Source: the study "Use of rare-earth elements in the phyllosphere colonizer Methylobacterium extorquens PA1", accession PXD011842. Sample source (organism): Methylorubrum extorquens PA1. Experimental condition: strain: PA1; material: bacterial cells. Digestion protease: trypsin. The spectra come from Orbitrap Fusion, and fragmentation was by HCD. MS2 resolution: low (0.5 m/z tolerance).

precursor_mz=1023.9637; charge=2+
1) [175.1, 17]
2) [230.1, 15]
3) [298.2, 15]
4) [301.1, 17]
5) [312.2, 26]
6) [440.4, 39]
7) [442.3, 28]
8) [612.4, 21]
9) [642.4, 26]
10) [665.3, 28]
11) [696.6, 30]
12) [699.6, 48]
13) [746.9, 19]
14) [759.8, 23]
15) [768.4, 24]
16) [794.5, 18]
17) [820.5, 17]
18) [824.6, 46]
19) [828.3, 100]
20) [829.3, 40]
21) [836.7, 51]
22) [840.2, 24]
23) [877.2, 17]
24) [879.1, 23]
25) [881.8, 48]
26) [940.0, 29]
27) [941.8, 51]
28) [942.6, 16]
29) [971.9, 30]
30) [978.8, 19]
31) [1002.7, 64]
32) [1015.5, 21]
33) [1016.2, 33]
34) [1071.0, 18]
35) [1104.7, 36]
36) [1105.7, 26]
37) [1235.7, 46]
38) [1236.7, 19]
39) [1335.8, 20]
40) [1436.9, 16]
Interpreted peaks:
- y1 +R, 175.1
- y2 +H, 312.2
- y3 +Q, 440.4
- y5 +SD, 642.4
- y6 +G, 699.6
- y7 +E, 828.3
- y8 +L, 941.8
- y9 +Y, 1104.7
- y10 +M, 1235.7
- y14^2+, 824.6
- y16^2+ +GG, 881.8
- b7, 612.4
- b9-H2O, 794.5
- y7 isotope, 829.3
- y8 isotope, 942.6
- y9 isotope, 1105.7
- y10 isotope, 1236.7
Shortlist:
1. AVDGGPDTVMYLEGSDQHR, firm
Mods: none; Error: +0.8 ppm; Share of listed intensity explained: 52%; Cleavages seen: 12 of 18; From protein: Isoleucine--tRNA ligase (ileS, A0AAX3WNY5); Location: 606-624; Organism: Methylorubrum extorquens; Neutral mass: 2045.913 Da; Stretches of unproven order: A1-D3, P6-D7, T8-V9, S15-D16